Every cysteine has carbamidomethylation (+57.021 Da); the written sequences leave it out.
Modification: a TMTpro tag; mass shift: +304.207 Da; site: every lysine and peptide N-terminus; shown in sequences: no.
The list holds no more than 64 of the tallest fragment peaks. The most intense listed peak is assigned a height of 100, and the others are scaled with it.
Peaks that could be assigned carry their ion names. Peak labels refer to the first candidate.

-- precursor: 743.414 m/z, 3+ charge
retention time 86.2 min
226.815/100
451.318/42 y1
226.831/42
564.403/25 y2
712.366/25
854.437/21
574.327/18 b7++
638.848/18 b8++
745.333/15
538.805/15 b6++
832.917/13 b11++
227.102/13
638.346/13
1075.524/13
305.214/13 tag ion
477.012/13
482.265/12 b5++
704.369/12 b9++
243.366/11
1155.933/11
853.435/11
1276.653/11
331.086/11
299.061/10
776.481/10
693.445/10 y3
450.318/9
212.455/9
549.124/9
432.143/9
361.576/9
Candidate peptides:
- RMEELLAEMQELK, 99%
Modifications: only the fixed ones
Theoretical neutral mass: 2227.2202 Da
Backbone bonds with an ion: 8 of 12
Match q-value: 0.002
From protein: Uncharacterized protein (Bd3018, Q6MIX7)
Species: Bdellovibrio bacteriovorus
Observed mass: 2227.220 Da

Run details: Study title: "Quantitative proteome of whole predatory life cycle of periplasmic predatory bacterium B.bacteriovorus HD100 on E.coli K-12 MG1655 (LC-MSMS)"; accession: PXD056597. The sample analysed here came from Bdellovibrio bacteriovorus HD100. Recorded for this sample: strain: HD100 and K-12 MG1655; material: cell pellet; genotype: wild type; medium: Ca/HEPES buffer. Enzyme used for proteolysis: trypsin. The instrument used was Orbitrap Fusion Lumos.